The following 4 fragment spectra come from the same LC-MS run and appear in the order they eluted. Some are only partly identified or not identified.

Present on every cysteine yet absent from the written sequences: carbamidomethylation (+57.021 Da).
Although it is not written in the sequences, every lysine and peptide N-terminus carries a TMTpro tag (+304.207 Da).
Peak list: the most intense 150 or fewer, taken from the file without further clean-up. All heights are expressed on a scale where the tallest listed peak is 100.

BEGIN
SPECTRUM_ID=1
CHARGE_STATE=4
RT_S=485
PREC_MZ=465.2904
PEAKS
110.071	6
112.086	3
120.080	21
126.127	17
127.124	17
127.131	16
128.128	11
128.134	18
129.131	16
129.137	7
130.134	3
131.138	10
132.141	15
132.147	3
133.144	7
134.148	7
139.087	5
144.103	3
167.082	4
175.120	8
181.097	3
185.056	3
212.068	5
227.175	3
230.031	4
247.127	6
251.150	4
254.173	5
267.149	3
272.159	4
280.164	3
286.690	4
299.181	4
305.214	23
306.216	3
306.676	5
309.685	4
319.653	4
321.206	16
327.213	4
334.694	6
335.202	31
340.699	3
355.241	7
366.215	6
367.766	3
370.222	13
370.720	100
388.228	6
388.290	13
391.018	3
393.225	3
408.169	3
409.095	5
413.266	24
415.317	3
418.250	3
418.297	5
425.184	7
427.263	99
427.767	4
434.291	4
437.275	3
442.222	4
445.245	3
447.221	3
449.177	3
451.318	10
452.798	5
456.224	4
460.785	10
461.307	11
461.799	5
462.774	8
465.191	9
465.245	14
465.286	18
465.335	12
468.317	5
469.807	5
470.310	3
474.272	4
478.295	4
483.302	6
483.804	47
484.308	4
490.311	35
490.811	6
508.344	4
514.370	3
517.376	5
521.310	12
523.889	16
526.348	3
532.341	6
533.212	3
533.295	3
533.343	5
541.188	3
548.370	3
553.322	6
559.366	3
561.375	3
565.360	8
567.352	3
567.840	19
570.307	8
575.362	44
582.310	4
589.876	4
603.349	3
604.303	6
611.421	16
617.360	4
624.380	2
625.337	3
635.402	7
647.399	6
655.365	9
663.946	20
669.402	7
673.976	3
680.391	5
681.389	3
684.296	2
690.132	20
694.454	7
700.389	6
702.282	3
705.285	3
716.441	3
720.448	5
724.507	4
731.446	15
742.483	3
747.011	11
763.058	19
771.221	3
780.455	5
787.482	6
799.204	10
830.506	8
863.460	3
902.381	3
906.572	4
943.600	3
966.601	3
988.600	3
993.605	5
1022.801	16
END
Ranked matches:
#1 NLHALILVN(+0.98)NK - 0.98
Bonds covered: 9 of 10; Observed mass: 1857.132 Da
Peak annotations: y_1 +K = 451.318; y_2 +N = 565.360; y_3 +N(+0.98) = 680.391; y_3^2 = 340.699; y_10^2 = 720.448; b_2 +NL = 532.341; b_3 +H = 669.402; b_3^2 = 335.202; b_4^2 +A = 370.720; b_5^2 +L = 427.263; b_6 +I = 966.601; b_6^2 = 483.804; b_8^2 +LV = 589.876; b_9^2 +N(+0.98) = 647.399; y_1-NH3 = 434.291; y_6-NH3 = 988.600; prec-H2O^4 = 460.785; prec^4 = 465.286; imm. H = 110.071; whole tag = 305.214; reporter ion = 126.127; reporter ion = 127.124; reporter ion = 127.131; reporter ion = 128.128; reporter ion = 128.134; reporter ion = 129.131; reporter ion = 129.137; reporter ion = 130.134; reporter ion = 131.138; reporter ion = 132.141; reporter ion = 132.147; reporter ion = 133.144; reporter ion = 134.148; whole tag M+1 = 306.216; b_5^2 M+1 = 427.767; b_6^2 M+1 = 484.308; y_3 M+1 = 681.389

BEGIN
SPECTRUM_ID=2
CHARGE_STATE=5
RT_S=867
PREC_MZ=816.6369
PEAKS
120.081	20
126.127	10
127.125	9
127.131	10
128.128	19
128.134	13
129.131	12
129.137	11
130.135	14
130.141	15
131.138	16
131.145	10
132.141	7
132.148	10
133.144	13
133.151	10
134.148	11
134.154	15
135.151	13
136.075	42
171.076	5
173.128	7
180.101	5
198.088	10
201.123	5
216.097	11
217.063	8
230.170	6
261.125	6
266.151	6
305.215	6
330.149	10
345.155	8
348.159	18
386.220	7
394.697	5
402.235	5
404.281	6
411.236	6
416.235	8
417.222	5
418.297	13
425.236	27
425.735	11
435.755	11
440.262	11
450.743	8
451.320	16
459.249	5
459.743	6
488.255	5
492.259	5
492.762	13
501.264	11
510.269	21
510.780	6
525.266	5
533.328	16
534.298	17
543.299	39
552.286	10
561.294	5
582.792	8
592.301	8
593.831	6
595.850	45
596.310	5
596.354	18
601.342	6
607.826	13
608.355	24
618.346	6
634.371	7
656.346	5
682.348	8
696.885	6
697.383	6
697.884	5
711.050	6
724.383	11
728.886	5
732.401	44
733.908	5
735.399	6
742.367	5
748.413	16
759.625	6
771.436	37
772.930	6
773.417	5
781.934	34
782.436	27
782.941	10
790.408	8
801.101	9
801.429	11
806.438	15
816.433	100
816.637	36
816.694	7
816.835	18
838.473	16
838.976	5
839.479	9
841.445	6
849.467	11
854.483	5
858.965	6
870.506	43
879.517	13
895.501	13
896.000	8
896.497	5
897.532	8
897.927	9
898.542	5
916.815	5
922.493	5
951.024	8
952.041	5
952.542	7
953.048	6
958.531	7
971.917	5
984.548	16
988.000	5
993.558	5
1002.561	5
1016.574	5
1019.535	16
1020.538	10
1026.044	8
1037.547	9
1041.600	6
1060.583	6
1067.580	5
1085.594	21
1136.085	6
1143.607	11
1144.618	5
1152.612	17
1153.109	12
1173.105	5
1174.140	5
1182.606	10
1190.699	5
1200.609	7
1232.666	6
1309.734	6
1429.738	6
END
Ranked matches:
#1 LDTNTSTYLM(+15.99)SLLANDTLNIVASDHRPFTTK at M+2 - 0.99
Bonds covered: 19 of 30; Observed mass: 4078.148 Da (M+2 peak)
Peak annotations: y_1 +K = 451.320; y_5 = 897.532; y_7 +HR = 1190.699; y_7^2 = 595.850; y_9^2 +SD = 696.885; y_10^2 +A = 732.401; y_11^2 +V = 781.934; y_12^2 +I = 838.473; y_13^2 +N = 895.501; y_14^2 +L = 952.041; y_15^2 +T = 1002.561; y_18^2 +AND = 1152.612; y_19^3 +L = 806.438; b_1 +L = 418.297; b_2 +D = 533.328; b_3 +T = 634.371; b_4 +N = 748.413; b_5 +T = 849.467; b_7 +ST = 1037.547; b_8 +Y = 1200.609; y_5-H2O = 879.517; y_5-H2O^2 = 440.262; y_11-H2O^2 = 772.930; y_11-NH3^2 = 773.417; y_15-H2O^2 = 993.558; y_18-H2O^2 = 1143.607; b_7-H2O = 1019.535; b_8-H2O = 1182.606; LM(+15.99)S-H2O internal = 330.149; LM(+15.99)S internal = 348.159; imm. F = 120.081; imm. Y = 136.075; whole tag = 305.215; reporter ion = 126.127; reporter ion = 127.125; reporter ion = 127.131; reporter ion = 128.128; reporter ion = 128.134; reporter ion = 129.131; reporter ion = 129.137; reporter ion = 130.135; reporter ion = 130.141; reporter ion = 131.138; reporter ion = 131.145; reporter ion = 132.141; reporter ion = 132.148; reporter ion = 133.144; reporter ion = 133.151; reporter ion = 134.148; reporter ion = 134.154; reporter ion = 135.151; y_7^2 M+1 = 596.354; y_9^2 M+1 = 697.383; y_9^2 M+2 = 697.884; y_11^2 M+1 = 782.436; y_11^2 M+2 = 782.941; y_12^2 M+1 = 838.976; y_12^2 M+2 = 839.479; y_13^2 M+1 = 896.000; y_13^2 M+2 = 896.497; y_5 M+1 = 898.542; y_14^2 M+1 = 952.542; y_14^2 M+2 = 953.048; b_7-H2O M+1 = 1020.538; y_18^2 M+1 = 1153.109

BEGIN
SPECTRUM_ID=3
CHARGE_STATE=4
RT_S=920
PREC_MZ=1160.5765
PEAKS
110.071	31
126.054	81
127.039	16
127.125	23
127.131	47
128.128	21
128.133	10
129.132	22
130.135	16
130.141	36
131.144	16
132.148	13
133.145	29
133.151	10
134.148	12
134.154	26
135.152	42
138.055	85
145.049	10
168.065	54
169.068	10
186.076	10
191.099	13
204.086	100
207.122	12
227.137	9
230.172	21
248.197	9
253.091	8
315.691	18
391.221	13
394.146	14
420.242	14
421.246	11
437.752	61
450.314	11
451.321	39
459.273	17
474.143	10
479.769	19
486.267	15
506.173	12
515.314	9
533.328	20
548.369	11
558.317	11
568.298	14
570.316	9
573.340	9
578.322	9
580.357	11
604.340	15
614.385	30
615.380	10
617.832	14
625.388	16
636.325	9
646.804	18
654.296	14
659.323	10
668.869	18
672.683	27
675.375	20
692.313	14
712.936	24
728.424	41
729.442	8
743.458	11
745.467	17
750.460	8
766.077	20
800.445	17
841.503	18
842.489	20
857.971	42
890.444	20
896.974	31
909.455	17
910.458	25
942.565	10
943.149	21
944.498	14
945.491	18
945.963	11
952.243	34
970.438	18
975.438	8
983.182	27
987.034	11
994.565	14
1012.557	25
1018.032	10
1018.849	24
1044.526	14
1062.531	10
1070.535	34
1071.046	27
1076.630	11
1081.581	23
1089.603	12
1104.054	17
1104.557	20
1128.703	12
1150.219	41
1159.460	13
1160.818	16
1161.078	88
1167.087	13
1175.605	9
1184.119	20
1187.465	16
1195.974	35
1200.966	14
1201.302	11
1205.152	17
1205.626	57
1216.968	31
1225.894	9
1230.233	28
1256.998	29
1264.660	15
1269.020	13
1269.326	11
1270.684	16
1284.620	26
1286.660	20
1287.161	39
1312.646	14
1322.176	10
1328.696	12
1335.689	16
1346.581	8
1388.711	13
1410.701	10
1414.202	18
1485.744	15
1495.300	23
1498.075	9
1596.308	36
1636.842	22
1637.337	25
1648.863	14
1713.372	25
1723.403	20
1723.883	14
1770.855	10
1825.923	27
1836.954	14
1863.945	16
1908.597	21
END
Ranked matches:
#1 DPIVNVWYSVNGERLGTYM(+15.99)GHTGAVWCVDADWDTK at M+3 - 0.25
#2 ADANRTAPSGSEYRHPGASDRPQPTAM(+15.99)NSIVMETGNTK - 0.05
Different peptides fit this precursor.
Observed mass: 4638.277 Da (M+3 peak)
Peak annotations, taking the likeliest candidate: y_1 +K = 451.321; b_1 +D = 420.242; b_4 +PIV = 729.442; b_6 +NV = 942.565; b_12 = 1648.863; b_20^2 = 1286.660; b_18-H2O^2 = 1175.605; imm. H = 110.071; reporter ion = 127.125; reporter ion = 127.131; reporter ion = 128.128; reporter ion = 128.133; reporter ion = 129.132; reporter ion = 130.135; reporter ion = 130.141; reporter ion = 131.144; reporter ion = 132.148; reporter ion = 133.145; reporter ion = 133.151; reporter ion = 134.148; reporter ion = 134.154; reporter ion = 135.152; b_20^2 M+1 = 1287.161

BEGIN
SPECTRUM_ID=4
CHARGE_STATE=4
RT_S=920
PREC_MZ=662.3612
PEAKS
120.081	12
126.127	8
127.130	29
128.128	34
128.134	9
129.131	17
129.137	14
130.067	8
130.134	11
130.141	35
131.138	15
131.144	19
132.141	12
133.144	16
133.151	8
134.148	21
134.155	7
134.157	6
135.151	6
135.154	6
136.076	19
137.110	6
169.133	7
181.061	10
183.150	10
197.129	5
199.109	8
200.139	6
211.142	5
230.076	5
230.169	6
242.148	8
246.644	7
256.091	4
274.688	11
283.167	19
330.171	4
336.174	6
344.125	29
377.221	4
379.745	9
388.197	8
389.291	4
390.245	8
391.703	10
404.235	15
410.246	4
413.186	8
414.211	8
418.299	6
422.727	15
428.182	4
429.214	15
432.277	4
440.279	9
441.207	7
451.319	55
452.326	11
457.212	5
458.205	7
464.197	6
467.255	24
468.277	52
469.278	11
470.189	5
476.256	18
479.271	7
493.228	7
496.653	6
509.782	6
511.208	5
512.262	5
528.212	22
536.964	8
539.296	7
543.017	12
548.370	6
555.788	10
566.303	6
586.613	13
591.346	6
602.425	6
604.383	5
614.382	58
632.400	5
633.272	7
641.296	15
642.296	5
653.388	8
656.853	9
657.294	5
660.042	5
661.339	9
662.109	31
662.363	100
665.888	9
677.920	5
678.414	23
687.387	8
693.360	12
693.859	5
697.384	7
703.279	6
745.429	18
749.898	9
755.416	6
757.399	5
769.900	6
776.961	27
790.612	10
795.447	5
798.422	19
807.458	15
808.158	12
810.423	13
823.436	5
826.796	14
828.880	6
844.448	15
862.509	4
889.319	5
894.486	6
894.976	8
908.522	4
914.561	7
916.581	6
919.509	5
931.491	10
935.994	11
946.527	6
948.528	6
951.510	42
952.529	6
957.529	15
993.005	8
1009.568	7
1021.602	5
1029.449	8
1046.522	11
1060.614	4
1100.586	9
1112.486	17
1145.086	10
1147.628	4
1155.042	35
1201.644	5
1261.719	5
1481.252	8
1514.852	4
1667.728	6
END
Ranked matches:
#1 YPLESGVPLPSPMDLMYK at M+1 - 0.99
Bonds covered: 11 of 17; Observed mass: 2645.416 Da (M+1 peak)
Peak annotations: y_1 +K = 451.319; y_2 +Y = 614.382; y_3 +M = 745.429; y_9^2 = 693.360; y_10^2 +L = 749.898; y_11^2 +P = 798.422; b_1 +Y = 468.277; b_3 +PL = 678.414; b_4 +E = 807.458; b_5 +S = 894.486; b_6 +G = 951.510; b_8 +VP = 1147.628; a_1 = 440.279; prec^4 = 662.109; PMD internal = 344.125; PSPM internal = 413.186; PMDL internal = 457.212; PSPMD internal = 528.212; PSPMDL internal = 641.296; imm. Y = 136.076; reporter ion = 126.127; reporter ion = 127.130; reporter ion = 128.128; reporter ion = 128.134; reporter ion = 129.131; reporter ion = 129.137; reporter ion = 130.134; reporter ion = 130.141; reporter ion = 131.138; reporter ion = 131.144; reporter ion = 132.141; reporter ion = 133.144; reporter ion = 133.151; reporter ion = 134.148; reporter ion = 134.155; reporter ion = 134.157; reporter ion = 135.151; reporter ion = 135.154; y_1 M+1 = 452.326; b_1 M+1 = 469.278; PSPMDL internal M+1 = 642.296; prec^4 M+1 = 662.363; y_9^2 M+1 = 693.859

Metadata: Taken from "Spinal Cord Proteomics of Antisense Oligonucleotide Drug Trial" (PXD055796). The specimen is from Homo sapiens. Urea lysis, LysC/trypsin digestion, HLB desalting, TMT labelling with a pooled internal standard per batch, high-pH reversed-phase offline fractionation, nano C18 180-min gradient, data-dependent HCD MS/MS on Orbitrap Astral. Experimental condition: run type: fraction series; material: spinal cord tissue; extract: high-pH reversed-phase peptide fraction; fraction: 24. Digested with trypsin. The spectra come from Orbitrap Astral, and fragmentation was by HCD.